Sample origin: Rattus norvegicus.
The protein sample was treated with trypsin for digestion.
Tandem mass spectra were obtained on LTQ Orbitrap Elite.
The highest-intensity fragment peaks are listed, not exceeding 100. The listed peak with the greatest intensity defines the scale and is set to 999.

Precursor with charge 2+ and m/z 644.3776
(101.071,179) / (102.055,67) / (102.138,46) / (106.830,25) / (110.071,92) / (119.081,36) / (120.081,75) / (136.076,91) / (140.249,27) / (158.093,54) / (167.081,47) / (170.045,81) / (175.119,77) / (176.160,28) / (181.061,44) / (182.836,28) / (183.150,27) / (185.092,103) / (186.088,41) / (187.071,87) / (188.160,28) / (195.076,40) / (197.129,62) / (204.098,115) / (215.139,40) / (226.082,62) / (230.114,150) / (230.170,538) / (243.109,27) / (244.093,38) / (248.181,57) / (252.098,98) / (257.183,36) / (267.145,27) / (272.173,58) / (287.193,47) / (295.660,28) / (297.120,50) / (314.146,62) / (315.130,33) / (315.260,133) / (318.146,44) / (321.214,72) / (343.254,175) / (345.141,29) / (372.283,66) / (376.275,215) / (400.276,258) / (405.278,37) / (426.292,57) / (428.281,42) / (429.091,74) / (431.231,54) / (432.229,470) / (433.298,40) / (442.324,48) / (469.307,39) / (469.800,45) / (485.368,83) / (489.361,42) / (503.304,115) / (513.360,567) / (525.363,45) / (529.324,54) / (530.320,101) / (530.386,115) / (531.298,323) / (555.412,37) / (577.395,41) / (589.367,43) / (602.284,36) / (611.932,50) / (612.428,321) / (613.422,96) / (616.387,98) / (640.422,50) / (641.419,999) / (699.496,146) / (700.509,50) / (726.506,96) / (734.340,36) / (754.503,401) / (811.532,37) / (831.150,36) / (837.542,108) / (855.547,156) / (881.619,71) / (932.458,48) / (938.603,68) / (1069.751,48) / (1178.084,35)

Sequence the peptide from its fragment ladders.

Neutral precursor mass: 1286.741 Da, from m/z 644.3776 at charge 2+.

b ions read from the N-terminal end; the starting point is a proton (1.007):
b1 287.193: +286.186 = G with the terminal +229.16
b2 400.276: +113.083 = L/I
b3 513.360: +113.084 = L/I
b4 641.419: +128.059 = Q
b5 754.503: +113.084 = L/I
b6 855.547: +101.044 = T
Last b ion to whole peptide (MH+, less water): 414.19 = a gap (residues unknown)

Combined: [TMT6plex]-GLLQLT[414.19 Da]. These steps give only the mass of each gap. L is written for L/I.

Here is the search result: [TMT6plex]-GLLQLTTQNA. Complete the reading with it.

TQNA accounts for the 414.19 gap (calc. 414.186).
The peptide's calculated mass is 1286.740 Da.

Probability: 99%
What each peak is:
ion	m/z
immonium Q	101.071
y2-18	186.088
y2-17	187.071
y2	204.098
intact tag	230.170
b1	287.193
y3-18	314.146
y3-17	315.130
a2	372.283
b2	400.276
a3	485.368
b3	513.360
a4	613.422
b4	641.419
a5	726.506
b5	754.503
b6-18	837.542
b6	855.547